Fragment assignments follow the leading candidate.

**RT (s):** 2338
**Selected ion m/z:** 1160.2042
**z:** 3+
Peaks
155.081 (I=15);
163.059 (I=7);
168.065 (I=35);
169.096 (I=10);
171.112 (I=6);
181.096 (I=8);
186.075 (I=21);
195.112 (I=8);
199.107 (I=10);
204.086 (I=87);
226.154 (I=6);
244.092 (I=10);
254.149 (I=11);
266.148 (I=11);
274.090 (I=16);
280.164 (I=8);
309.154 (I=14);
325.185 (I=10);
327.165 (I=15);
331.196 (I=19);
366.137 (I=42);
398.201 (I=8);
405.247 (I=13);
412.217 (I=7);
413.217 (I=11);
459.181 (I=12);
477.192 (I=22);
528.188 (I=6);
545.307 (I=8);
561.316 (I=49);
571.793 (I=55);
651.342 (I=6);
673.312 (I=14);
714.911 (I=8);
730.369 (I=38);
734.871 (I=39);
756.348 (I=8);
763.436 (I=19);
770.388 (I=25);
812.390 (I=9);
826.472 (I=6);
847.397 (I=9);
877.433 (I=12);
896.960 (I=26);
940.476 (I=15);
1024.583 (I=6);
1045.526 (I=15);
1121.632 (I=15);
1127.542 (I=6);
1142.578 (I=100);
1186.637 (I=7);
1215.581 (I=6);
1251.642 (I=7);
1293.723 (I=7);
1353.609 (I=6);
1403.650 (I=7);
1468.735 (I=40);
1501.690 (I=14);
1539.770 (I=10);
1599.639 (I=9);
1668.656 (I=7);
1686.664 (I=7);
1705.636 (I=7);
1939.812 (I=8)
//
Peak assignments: 331.196 y(3) | 730.369 y(7) | 877.433 y(8) | 1045.526 y(10) | 1142.578 y(11) | 571.793 y(11)(2+) | 1468.735 y(14) | 734.871 y(14)(2+) | 1539.770 y(15) | 770.388 y(15)(2+) | 896.960 y(18)(2+) | 940.476 y(19)(2+) | 1403.650 y(26)(2+) | 1501.690 y(28)(2+) | 477.192 b(5) | 673.312 b(7) | 1599.639 b(14) | 1686.664 b(15) | 1939.812 b(18) | 244.092 b(3)-H2O | 459.181 b(5)-H2O | 756.348 b(8)-H3PO4 | 1668.656 b(15)-H2O | 1127.542 p-H3PO4(3+) | 155.081 int PG | 169.096 int AP | 171.112 int VA | 181.096 int PT-H2O | 195.112 int PP | 199.107 int PT | 254.149 int PGV | 266.148 int PPA | 309.154 int PTQ-H2O | 325.185 int QPV | 327.165 int PTQ | 398.201 int APTQ | 412.217 int SQPV | 413.217 int PPAF
Candidates, best first:
  SSSSQPVT(ph)PVS(ph)PVWSPGVAPTQPPAFPTSNPSK (confidence 0.80)
Neutral mass: 3477.591 Da

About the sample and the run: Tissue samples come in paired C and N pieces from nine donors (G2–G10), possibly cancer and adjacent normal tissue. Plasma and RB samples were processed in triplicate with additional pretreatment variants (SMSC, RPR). Protease: trypsin. These are HCD spectra.